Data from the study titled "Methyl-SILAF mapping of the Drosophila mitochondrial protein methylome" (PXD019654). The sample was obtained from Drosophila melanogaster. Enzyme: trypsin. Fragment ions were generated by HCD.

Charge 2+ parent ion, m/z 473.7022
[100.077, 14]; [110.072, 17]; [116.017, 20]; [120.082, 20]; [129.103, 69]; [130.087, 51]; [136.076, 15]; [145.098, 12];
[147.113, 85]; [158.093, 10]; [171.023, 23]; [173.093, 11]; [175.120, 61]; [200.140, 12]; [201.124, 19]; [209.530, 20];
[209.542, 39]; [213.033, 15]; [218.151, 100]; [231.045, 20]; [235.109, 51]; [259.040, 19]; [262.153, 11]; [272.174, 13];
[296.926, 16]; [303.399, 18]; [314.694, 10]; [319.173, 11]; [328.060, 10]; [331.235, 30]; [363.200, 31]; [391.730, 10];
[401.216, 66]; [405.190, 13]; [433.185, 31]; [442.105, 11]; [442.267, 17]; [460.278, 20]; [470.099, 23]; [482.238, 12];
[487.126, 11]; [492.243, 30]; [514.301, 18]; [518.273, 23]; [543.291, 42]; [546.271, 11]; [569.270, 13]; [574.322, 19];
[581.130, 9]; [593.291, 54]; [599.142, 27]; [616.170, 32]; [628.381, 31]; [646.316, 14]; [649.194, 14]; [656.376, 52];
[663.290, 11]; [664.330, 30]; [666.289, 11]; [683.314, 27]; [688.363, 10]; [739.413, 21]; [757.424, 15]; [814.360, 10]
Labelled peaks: 147.11 -> y1, 218.15 -> y2, 331.24 -> y3, 460.28 -> y4, 574.32 -> y5, 688.36 -> y6, 259.04 -> b2, 487.13 -> b4, 616.17 -> b5, 129.10 -> y1-H2O, 130.09 -> y1-NH3, 200.14 -> y2-H2O, 201.12 -> y2-NH3, 442.27 -> y4-H2O, 470.10 -> b4-NH3, 599.14 -> b5-NH3, 116.02 -> a1, 231.05 -> a2
Call: C(+39.99)DNNELAK
Probability: 75%
Runners-up: n/a